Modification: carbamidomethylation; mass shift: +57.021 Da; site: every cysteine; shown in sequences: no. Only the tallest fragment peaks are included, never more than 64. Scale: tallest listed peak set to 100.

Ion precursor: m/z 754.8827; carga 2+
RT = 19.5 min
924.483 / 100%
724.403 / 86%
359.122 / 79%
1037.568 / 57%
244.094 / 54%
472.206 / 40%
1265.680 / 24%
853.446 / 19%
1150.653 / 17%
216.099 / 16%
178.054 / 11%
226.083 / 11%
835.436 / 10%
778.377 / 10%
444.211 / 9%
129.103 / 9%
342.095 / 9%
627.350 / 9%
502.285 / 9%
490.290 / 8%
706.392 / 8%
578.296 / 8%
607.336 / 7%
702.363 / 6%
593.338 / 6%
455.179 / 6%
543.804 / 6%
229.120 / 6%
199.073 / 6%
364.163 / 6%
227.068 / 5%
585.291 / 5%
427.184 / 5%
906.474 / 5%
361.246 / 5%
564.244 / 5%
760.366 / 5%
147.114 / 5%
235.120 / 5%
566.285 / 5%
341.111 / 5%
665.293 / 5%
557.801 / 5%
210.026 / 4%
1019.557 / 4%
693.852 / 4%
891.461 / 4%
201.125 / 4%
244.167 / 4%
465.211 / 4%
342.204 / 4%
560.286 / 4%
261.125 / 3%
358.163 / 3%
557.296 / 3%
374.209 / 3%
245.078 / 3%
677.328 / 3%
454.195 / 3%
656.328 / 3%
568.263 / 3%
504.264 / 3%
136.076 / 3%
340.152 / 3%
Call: NEDLIAEPHETLK - very high
Chemical formula: C65H105N17O24 | Mass error: -0.7 ppm | Bond coverage: 10 of 12 | Measured neutral mass: 1507.751 Da
Peak annotations: 129.103 -> y1-18 | 147.114 -> y1 | 201.125 -> int. DL-28 | 216.099 -> a2 | 226.083 -> b2-18 | 227.068 -> b2-17 | 229.120 -> int. DL | 235.120 -> int. PH | 244.094 -> b2 | 245.078 -> int. ED | 340.152 -> int. EDL-18 | 341.111 -> b3-18 | 342.095 -> b3-17 | 342.204 -> int. DLI | 358.163 -> int. EDL | 359.122 -> b3 | 361.246 -> y3 | 364.163 -> int. EPH | 444.211 -> a4 | 454.195 -> b4-18 | 455.179 -> b4-17 | 465.211 -> int. PHET | 472.206 -> b4 | 490.290 -> y4 | 557.296 -> a5 | 568.263 -> b5-17 | 578.296 -> int. PHETL | 585.291 -> b5 | 627.350 -> y5 | 656.328 -> b6 | 706.392 -> y6-18 | 724.403 -> y6 | 835.436 -> y7-18 | 853.446 -> y7 | 906.474 -> y8-18 | 924.483 -> y8 | 1019.557 -> y9-18 | 1037.568 -> y9 | 1150.653 -> y10 | 1265.680 -> y11

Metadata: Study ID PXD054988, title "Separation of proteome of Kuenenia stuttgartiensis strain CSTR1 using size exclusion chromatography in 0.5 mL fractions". In terms of species, the sample is from Candidatus Kuenenia stuttgartensis. Peptides were produced with trypsin as the protease. Instrument: Orbitrap Fusion; fragmentation: HCD.